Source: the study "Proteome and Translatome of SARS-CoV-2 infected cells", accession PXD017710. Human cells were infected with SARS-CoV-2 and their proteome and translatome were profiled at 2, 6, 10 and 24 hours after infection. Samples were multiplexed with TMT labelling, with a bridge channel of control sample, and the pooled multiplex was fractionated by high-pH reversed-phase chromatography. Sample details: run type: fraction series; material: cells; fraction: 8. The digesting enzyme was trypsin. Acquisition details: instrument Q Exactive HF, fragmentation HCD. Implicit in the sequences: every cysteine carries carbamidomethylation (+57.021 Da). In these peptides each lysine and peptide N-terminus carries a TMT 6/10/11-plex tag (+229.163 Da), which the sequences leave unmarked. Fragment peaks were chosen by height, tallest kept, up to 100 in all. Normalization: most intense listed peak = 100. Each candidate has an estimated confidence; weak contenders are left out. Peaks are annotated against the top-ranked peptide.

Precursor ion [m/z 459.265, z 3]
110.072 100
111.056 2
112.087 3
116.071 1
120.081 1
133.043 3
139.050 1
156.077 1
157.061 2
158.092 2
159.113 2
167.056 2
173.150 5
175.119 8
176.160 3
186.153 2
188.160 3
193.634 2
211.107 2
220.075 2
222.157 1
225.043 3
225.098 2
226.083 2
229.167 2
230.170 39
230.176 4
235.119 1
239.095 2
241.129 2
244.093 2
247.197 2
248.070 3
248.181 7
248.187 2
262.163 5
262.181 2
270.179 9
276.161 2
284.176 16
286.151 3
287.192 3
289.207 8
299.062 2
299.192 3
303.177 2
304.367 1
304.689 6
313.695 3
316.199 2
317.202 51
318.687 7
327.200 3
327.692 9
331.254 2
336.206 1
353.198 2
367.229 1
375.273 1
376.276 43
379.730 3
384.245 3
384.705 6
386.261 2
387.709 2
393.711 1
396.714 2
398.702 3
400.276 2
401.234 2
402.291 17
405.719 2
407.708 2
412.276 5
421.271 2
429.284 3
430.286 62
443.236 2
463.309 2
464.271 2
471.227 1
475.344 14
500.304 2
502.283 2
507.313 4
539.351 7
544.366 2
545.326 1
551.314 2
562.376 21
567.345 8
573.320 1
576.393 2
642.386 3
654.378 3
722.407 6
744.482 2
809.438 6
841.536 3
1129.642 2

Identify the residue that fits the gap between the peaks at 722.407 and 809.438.
Gap 87.031: serine (S), residue mass 87.032.

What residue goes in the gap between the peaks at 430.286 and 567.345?
Subtraction gives 137.059, which matches the residue mass of histidine (H) (137.059).

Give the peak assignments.
H immonium 110.072
C(cam) immonium 133.043
int SC-CO 220.075
int HS 225.098
tag ion 230.170
int SC 248.070
b3(2+) 284.176
a1 289.207
b1 317.202
b4-H2O(2+) 318.687
b4(2+) 327.692
y4-NH3(2+) 353.198
y1 376.276
y5-NH3(2+) 396.714
b5-H2O(2+) 398.702
a2 402.291
b5(2+) 407.708
b2-H2O 412.276
b2 430.286
y2 475.344
a3 539.351
y3-H2O 544.366
y3 562.376
b3 567.345
b4 654.378
y4 722.407
y5 809.438

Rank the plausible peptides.
SLHSCSVK
Posterior probability: 99%
Other possibilities: none close
Probably mixed in: SPHGQTRPPASLK, charge 4, m/z 459.27; its peaks: b3 551.314, y3 576.393, y5 744.482, y6 841.536